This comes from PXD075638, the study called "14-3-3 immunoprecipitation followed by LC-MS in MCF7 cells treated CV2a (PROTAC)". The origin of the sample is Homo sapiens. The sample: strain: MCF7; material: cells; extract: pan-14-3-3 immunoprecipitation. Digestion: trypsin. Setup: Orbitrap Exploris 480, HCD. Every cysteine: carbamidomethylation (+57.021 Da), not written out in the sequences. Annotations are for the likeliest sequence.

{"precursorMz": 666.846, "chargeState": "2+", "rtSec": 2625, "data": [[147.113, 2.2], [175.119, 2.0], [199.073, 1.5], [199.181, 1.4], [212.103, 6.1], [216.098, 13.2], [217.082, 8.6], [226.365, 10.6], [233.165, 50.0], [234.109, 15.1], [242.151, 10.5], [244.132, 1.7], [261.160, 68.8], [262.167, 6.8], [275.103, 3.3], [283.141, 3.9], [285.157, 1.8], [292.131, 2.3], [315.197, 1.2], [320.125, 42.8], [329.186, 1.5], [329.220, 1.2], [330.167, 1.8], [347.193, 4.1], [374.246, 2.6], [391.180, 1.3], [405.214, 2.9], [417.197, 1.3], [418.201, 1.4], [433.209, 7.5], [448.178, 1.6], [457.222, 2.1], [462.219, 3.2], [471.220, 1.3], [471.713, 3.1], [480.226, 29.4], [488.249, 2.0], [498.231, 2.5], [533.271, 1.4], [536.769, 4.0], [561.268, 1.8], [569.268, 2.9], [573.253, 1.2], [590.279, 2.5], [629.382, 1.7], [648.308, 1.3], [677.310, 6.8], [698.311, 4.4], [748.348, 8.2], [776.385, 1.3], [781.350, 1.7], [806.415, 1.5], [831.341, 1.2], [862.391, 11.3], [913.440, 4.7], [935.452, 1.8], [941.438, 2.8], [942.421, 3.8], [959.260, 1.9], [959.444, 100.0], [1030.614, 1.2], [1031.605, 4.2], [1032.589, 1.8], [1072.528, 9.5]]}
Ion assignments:
y(1)+ +K 147.113
y(3)+ +ES(fo) 391.180
y(4)+ +A 462.219
y(5)+ +Q 590.279
y(6)+ +S 677.310
y(7)+ +A 748.348
y(8)+ +N 862.391
y(9)+ +P 959.444
y(9)++ 480.226
y(10)+ +I 1072.528
y(10)++ 536.769
b(2)+ +FL 261.160
b(3)+ +I 374.246
y(2)-H2O+ 244.132
y(5)-NH3+ 573.253
y(9)-H2O+ 941.438
y(9)-NH3+ 942.421
y(9)-H2O++ 471.220
y(9)-NH3++ 471.713
a(2)+ 233.165
int(PN) 212.103
int(SQ) 216.098
int(PNA) 283.141
int(PNASQ) 498.231
int(PNASQA) 569.268
Match: FLIPNASQAES(fo)K (probable, 90%)
Elemental formula: C59H93N15O20 | Theoretical neutral mass: 1331.6721 Da | Share of listed intensity explained: 67% | Bond coverage: 9 of 11 | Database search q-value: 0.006 | From protein: 14-3-3 protein zeta/delta (YWHAZ, P63104) | Position in protein: 104-115 | Organism: Homo sapiens | Precursor neutral mass: 1331.677 Da